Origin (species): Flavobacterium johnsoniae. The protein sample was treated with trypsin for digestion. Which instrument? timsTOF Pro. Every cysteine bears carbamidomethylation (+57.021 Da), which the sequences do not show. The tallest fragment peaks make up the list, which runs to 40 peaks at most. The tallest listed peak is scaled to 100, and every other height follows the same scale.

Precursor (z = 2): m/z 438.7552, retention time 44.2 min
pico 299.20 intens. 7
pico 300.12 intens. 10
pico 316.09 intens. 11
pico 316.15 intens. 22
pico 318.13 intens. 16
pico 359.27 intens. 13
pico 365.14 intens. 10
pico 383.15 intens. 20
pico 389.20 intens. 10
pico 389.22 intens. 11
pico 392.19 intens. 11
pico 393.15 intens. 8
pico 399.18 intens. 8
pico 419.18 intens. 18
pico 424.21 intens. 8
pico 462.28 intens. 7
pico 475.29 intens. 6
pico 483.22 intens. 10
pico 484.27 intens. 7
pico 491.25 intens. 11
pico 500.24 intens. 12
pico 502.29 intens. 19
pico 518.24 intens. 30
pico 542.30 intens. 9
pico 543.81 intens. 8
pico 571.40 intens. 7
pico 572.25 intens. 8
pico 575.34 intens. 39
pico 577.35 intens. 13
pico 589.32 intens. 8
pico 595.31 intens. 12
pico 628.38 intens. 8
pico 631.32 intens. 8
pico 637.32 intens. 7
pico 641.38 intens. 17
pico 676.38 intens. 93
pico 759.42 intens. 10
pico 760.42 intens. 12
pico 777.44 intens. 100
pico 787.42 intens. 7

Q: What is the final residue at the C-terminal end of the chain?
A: The residue is lysine (K).

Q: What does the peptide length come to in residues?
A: It contains 8 residues.

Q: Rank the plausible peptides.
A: VTTTDVIK (fairly high)

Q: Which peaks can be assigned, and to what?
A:
* 316.15 = int. TDV
* 318.13 = int. TTD
* 359.27 = y3
* 389.22 = y7++
* 419.18 = int. TTTD
* 500.24 = b5-H2O
* 518.24 = b5
* 575.34 = y5
* 676.38 = y6
* 759.42 = y7-H2O
* 777.44 = y7